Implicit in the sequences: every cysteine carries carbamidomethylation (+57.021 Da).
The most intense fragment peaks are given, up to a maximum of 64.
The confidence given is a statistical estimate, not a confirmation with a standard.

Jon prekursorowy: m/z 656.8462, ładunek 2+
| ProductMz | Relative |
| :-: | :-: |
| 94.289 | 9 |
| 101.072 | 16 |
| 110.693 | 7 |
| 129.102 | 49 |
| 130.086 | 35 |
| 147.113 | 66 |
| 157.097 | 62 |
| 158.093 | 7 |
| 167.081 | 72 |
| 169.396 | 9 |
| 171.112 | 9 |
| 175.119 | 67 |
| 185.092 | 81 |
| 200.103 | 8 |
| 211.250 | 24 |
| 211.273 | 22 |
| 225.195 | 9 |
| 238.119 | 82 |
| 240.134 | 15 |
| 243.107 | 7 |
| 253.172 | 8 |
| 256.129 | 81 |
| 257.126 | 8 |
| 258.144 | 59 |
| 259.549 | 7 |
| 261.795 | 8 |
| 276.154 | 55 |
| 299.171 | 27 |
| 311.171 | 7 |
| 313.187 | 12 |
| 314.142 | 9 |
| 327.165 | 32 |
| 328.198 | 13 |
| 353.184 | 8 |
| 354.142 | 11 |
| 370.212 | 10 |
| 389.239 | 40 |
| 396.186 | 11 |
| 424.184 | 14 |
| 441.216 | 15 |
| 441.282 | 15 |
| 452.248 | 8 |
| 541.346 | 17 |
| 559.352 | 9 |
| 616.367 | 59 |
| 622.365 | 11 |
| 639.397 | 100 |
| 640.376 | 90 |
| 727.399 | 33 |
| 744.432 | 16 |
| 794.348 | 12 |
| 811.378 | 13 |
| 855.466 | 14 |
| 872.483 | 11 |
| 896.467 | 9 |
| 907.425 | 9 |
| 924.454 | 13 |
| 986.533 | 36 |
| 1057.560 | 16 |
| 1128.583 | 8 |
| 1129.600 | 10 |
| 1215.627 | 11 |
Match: PSAANQQGGIIEK
Probability: 0.99
Modified residues: none | Molecular formula: C55H93N17O20 | Calculated mass: 1311.6783 Da | Mass error: -0.3 ppm | Bonds covered: 12 of 12 | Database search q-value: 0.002 | Residues whose order the peaks leave open: none
Annotation:
b3-H2O 238.119
b2 185.092
b3 256.129
b2-H2O 167.081
y1 147.113
a2 157.097
y6 616.367
y2-H2O 258.144
y2 276.154
y1-H2O 129.102
y3 389.239
y9 986.533
y1-NH3 130.086
y7-NH3 727.399
b4 327.165
a4 299.171
y10 1057.560
y7 744.432
Q immonium 101.072
b5 441.216
b5-NH3 424.184
y8-NH3 855.466
b9 811.378
b10 924.454
b9-NH3 794.348
y12 1215.627
y8 872.483
b10-NH3 907.425
GI internal 171.112
y5 559.352
y11 1128.583
QQ internal 257.126
NQ internal 243.107

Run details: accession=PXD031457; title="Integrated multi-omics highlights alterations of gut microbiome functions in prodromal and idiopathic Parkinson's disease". Sample conditions: organism: human gut metagenome; material: feces; clinical group: idiopathic REM sleep behaviour disorder. The digestion used trypsin. Instrument: Q Exactive HF.